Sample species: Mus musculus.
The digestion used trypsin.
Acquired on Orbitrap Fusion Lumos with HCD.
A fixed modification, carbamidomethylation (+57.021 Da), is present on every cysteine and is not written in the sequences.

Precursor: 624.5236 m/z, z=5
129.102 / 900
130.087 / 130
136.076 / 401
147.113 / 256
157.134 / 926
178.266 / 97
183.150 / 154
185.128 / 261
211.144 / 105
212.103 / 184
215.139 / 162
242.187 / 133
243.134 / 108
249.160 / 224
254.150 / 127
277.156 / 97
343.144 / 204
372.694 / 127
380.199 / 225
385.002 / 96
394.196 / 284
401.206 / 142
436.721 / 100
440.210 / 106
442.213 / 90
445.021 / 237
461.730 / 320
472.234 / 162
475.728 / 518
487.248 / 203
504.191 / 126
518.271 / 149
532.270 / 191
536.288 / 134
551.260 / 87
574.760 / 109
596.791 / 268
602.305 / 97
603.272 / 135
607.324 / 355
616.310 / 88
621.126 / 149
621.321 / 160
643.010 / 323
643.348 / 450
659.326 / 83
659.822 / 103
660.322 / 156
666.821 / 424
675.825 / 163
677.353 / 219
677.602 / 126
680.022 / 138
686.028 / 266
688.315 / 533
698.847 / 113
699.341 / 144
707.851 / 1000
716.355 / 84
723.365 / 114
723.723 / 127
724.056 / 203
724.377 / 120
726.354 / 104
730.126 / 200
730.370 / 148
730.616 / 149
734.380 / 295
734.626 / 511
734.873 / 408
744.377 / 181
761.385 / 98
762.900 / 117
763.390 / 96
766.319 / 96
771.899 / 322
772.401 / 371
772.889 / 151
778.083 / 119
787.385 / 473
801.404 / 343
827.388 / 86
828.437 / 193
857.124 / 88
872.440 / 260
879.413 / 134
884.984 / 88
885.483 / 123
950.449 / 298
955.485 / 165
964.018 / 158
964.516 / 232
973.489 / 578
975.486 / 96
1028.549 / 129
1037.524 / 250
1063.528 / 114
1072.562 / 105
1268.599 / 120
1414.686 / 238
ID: ALNDHHVYLEGTLLKPNMVTAGHACTKK - 99%
Molecular formula: C136H220N40O40S2 | Mass error: -1.1 ppm | Matched intensity: 74% | Backbone bonds with an ion: 21 of 27 | Stretches of unproven order: A1-L2, N3-H5, G11-T12, C25-K27
Ion assignments:
mz,ion
147.11,y1
536.29,y4
607.32,y5
744.38,y6
372.69,y6++
801.40,y7
401.21,y7++
872.44,y8
436.72,y8++
973.49,y9
487.25,y9++
1072.56,y10
602.31,y11++
659.33,y12++
1414.69,y13
707.85,y13++
472.23,y13+++
771.90,y14++
828.44,y15++
884.98,y16++
964.02,y18++
643.01,y18+++
686.03,y19+++
723.72,y20+++
778.08,y21+++
185.13,b2
551.26,b5
688.32,b6
787.39,b7
394.20,b7++
950.45,b8
475.73,b8++
1063.53,b9
532.27,b9++
596.79,b10++
675.83,b12++
129.10,y1-H2O
130.09,y1-NH3
518.27,y4-H2O
955.49,y9-H2O
698.85,y13-H2O++
699.34,y13-NH3++
762.90,y14-H2O++
763.39,y14-NH3++
666.82,b12-H2O++
723.37,b13-H2O++
157.13,a2
660.32,a6
621.13,precursor-NH3^5
212.10,int. PN
215.14,int. TL
242.19,int. LK
243.13,int. LE
249.16,int. YL-CO
277.16,int. YL
343.14,int. PNM
442.21,int. PNMV
136.08,imm. Y
621.32,precursor-NH3^5 iso1
643.35,y18+++ iso1
659.82,y12++ iso1
724.06,y20+++ iso1
772.40,y14++ iso1
885.48,y16++ iso1
964.52,y18++ iso1